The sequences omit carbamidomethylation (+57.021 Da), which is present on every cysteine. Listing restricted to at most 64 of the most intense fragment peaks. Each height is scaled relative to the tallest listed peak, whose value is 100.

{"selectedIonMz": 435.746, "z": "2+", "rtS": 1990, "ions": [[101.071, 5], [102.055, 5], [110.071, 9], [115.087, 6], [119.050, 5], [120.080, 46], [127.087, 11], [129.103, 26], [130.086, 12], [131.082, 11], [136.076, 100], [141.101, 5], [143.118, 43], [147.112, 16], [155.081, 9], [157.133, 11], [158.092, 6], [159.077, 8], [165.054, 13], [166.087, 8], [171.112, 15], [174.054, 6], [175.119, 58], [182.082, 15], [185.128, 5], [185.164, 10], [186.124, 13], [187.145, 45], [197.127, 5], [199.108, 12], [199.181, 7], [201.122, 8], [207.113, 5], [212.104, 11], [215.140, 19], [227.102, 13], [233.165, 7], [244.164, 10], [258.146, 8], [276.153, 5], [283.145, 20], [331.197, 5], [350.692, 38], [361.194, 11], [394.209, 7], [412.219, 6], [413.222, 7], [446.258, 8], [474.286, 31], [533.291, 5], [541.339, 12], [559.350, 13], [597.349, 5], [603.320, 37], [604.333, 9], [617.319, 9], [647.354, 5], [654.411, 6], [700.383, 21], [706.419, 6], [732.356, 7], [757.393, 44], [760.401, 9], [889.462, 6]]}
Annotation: 175.119 y1, 361.194 y2, 474.286 y3, 603.320 y4, 700.383 y5, 350.692 y5^2, 757.393 y6, 171.112 b2, 158.092 y1-NH3, 143.118 a2, 102.055 E immonium
Peptide candidates:
- LGPELWR	secure, 99%
Mods: none | Bonds covered: 6 of 6 | Measured neutral mass: 869.477 Da

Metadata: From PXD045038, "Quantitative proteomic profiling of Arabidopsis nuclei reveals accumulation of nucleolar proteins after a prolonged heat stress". Organism: Arabidopsis thaliana. Experimental condition: strain: Col-0; material: seedling nuclei; time: 15-day-old seedlings; medium: MS medium with 1% sucrose; extract: nuclear protein extract. Cleavage enzyme: trypsin. For these measurements the instrument was Q Exactive Plus.